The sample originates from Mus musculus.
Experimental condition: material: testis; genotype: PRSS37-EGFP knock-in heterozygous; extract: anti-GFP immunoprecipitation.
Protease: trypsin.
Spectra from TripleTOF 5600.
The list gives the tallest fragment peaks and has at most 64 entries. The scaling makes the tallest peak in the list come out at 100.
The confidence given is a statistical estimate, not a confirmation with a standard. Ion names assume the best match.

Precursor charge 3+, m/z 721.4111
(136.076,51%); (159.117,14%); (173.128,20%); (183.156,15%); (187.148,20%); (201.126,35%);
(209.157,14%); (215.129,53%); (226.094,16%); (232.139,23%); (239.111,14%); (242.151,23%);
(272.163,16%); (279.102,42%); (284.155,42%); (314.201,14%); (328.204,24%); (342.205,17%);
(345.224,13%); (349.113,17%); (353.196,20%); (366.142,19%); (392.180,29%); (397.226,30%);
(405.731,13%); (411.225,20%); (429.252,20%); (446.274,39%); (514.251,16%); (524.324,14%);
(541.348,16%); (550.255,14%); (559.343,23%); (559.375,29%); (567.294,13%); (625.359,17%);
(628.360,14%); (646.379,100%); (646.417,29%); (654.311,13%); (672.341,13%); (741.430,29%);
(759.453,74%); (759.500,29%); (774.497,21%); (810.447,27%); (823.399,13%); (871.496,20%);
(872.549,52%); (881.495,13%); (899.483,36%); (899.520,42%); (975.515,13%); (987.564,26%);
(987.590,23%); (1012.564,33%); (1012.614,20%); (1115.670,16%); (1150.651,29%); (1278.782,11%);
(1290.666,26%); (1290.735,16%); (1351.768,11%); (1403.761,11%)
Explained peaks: y2 +GR = 232.139, y3 +L = 345.224, y4 +T = 446.274, y6 +SI = 646.379, y8 +LL = 872.549, y9 +D = 987.590, y10 +Y = 1150.651, b7 = 741.430, b9 +SA = 899.483, b10 +I = 1012.564, b12 +YD = 1290.666, b13 +L = 1403.761, y4-17 = 429.252, y4-17^2+ = 215.129, y5-18 = 541.348, b8-18 = 810.447, b8-18^2+ = 405.731, b9-18 = 881.495, a9 = 871.496, internal SAI = 272.163, internal DLL = 342.205, internal IYD = 392.180, immonium Y = 136.076
Candidate: KVSLQNASAIYDLLSITLGR
Est. probability: 99%
Not ruled out: none found
PTMs: none | Monoisotopic mass: 2161.2107 Da | Matched intensity: 44% | Order taken from the database: K1-A7, S8-A9, S15-I16, G19-R20